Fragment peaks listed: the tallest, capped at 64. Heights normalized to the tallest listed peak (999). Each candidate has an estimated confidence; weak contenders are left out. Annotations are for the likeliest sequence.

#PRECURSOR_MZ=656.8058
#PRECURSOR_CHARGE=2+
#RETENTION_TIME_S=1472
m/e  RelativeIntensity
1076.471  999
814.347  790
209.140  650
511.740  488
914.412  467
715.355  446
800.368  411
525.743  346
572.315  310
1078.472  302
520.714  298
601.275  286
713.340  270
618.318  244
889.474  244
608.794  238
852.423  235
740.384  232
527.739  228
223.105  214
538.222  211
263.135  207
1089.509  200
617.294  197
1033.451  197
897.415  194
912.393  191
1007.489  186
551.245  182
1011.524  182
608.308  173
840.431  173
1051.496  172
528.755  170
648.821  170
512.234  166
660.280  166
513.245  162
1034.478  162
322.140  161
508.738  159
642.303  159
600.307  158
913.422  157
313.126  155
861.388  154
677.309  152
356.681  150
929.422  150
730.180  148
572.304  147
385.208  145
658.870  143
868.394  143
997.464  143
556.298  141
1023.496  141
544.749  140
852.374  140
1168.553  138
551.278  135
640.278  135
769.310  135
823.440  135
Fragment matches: a(2) (209.140) | y(2) (263.135) | b(6)^2 (356.681) | b(4) (513.245) | b(9)^2 (525.743) | y(5) (601.275) | y(7) (800.368) | y(8)-NH3 (912.393) | b(8) (913.422) | y(8) (929.422) | b(9)-NH3 (1033.451) | y(9) (1076.471)
Candidate sequences:
- HVFEQASNHPF, high
Precursor mass error: -2.0 ppm
Intensity explained: 26%
Backbone bonds with an ion: 6 of 10
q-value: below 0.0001
Organism: Homo sapiens
Stretches of unproven order: H1-V2, Q5-A6, S7-N8, P10-F11

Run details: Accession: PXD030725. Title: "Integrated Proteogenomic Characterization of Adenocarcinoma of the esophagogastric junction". The sample originates from Homo sapiens. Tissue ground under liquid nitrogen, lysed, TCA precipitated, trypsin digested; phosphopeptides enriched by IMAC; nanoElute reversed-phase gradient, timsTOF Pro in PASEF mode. Sample conditions: material: esophagogastric junction tissue. The peptides come from proteins digested with trypsin.